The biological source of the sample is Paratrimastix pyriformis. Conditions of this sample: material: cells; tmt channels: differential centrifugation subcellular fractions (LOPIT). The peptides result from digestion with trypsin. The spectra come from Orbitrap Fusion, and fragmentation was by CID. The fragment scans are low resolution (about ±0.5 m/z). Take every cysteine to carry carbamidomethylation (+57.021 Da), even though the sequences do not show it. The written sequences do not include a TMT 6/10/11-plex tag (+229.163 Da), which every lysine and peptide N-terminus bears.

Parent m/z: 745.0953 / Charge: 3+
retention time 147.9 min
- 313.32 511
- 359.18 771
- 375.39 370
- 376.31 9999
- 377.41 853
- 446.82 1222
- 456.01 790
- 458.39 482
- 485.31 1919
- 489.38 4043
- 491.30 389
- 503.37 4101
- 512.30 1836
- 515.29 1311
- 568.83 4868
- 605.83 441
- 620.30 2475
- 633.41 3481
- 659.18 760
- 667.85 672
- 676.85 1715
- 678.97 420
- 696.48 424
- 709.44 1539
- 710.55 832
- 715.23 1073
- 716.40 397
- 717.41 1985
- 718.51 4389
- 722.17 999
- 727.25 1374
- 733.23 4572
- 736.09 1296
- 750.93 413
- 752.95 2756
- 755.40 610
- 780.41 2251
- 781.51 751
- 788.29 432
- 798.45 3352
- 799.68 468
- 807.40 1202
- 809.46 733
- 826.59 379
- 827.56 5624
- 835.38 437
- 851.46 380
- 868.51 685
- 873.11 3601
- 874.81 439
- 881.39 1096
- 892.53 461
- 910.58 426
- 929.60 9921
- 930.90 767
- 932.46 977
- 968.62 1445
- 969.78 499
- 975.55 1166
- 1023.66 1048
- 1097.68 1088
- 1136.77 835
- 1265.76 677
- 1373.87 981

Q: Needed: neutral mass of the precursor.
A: 2232.264 Da, i.e. (m/z − 1.00728) × 3.

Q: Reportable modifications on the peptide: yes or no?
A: The answer is no.

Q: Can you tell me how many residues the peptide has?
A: Its length is 17 residues.

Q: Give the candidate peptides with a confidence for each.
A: AAIPGAVTLIESTCMLK, confident, 99%

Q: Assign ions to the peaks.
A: y1 376.31 | y2 489.38 | y3 620.30 | y4 780.41 | y5 881.39 | y6 968.62 | y7 1097.68 | y8^2 605.83 | y13^2 826.59 | b3 485.31 | b7 809.46 | b8 910.58 | b8^2 456.01 | b9 1023.66 | b9^2 512.30 | b10 1136.77 | b10^2 568.83 | b11 1265.76 | b11^2 633.41 | b12^2 676.85 | b13^2 727.25 | b14^2 807.40 | b15^2 873.11 | b16^2 929.60 | y1-NH3 359.18 | b8-H2O 892.53 | b8-H2O^2 446.82 | b9-H2O^2 503.37 | b13-H2O^2 718.51 | y1 iso1 377.41 | y6 iso1 969.78

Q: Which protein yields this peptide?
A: CoA-binding domain protein (PAPYR_3934, A0ABQ8UM43), residues 112 to 128.